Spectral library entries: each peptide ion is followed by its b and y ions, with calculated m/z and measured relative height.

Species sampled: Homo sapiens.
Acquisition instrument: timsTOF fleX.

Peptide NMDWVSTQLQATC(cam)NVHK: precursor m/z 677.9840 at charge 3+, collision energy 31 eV
829.398|9 [y7+]
893.931|100 [y15++]
957.457|44 [y8+]
959.451|43 [y16++]
962.404|9 [b8+]

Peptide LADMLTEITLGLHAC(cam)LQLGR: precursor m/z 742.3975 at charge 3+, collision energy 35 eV
820.413|52 [b15++]
887.454|12 [b8+]
897.998|38 [y16++]
954.494|11 [y8+]
963.519|48 [y17++]
1021.032|100 [y18++]
1056.551|61 [y19++]
1101.586|23 [b10+]
1124.599|62 [y10+]

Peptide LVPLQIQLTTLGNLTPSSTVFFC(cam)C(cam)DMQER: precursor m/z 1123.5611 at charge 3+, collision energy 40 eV
838.318|56 [y6+]
882.363|91 [y14++]
905.582|68 [b8+]
932.887|65 [y15++]
989.429|61 [y16++]
998.349|56 [y7+]
1006.630|100 [b9+]
1046.450|68 [y17++]
1074.961|34 [y18++]
1107.677|27 [b10+]
1145.417|52 [y8+]

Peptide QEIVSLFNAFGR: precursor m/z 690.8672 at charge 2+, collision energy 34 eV
564.289|82 [y5+]
824.441|34 [y7+]
911.473|16 [y8+]
931.488|16 [b8+]
1002.525|62 [b9+]
1010.542|78 [y9+]
1123.626|100 [y10+]